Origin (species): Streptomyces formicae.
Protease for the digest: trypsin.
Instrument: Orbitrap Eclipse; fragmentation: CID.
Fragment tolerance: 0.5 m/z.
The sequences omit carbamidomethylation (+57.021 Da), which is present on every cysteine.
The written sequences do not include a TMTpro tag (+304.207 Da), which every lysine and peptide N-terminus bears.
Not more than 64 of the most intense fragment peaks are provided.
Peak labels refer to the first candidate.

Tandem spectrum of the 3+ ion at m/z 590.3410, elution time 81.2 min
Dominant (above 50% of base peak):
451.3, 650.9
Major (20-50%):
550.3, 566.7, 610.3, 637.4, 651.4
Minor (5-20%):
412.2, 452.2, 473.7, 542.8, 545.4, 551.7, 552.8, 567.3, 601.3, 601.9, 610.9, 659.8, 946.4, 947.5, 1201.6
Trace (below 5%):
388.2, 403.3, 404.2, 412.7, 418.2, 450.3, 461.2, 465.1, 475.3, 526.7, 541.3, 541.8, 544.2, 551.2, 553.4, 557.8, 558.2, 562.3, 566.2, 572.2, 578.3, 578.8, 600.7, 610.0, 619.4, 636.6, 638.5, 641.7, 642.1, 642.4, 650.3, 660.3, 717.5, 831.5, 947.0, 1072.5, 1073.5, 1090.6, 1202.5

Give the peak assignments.
451.3 y(1) | 650.9 b(9)-H2O^2+ | 566.7 b(7)^2+ | 637.4 y(3) | 550.3 y(2) | 610.3 b(8)^2+ | 946.4 b(6) | 452.2 y(1) M+1 | 659.8 b(9)^2+ | 601.3 b(8)-H2O^2+ | 1201.6 b(8)-H2O | 473.7 b(6)^2+ | 412.2 y(4)^2+ | 638.5 y(3) M+1 | 551.2 y(2) M+1 | 717.5 b(4) | 831.5 b(5) | 526.7 y(6)^2+ | 557.8 b(7)-H2O^2+ | 619.4 y(3)-H2O | 1202.5 b(8)-H2O M+1

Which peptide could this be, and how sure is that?
LGLENDWSVK - confident

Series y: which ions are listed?
y1, y2, y3, y4 and y6.

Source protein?
Ferric hydroxamate ABC transporter, periplasmic substrate binding protein FhuD (KY5_0692c, A0A291Q1U5), residues 231 to 240.